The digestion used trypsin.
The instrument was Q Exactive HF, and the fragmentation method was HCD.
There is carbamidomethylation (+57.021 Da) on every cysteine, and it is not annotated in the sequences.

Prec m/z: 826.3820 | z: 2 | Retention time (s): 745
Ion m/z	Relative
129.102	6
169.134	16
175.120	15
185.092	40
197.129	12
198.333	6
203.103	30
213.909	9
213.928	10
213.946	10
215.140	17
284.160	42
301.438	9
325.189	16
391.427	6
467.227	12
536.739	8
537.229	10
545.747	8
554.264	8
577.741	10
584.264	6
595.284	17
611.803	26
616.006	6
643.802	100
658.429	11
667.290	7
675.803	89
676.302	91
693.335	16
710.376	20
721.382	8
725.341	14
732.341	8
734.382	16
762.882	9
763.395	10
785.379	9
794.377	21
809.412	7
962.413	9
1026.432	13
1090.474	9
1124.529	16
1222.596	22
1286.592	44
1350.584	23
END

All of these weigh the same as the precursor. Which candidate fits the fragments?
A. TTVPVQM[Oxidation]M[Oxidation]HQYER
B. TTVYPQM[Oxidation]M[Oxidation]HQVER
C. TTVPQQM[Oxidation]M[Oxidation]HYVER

Option A, TTVPVQM[Oxidation]M[Oxidation]HQYER. How many b and y ions does each candidate match? 10 for A, 8 for B and 5 for C.

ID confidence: 0.99
Fragment assignments: 175.120 y1, 185.092 b2-H2O, 203.103 b2, 284.160 b3-H2O, 325.189 int(PVQ), 467.227 y3, 545.747 y8-CH4SO++, 577.741 y8++, 584.264 b10-H2O++, 595.284 y4, 643.802 y10-CH4SO++, 667.290 y10-NH3++, 675.803 y10++, 676.302 y10++ isotope, 693.335 y11-CH4SO++, 725.341 y11++, 732.341 y5, 962.413 y7-CH4SO, 1026.432 y7, 1090.474 y8-CH4SO, 1286.592 y10-CH4SO, 1350.584 y10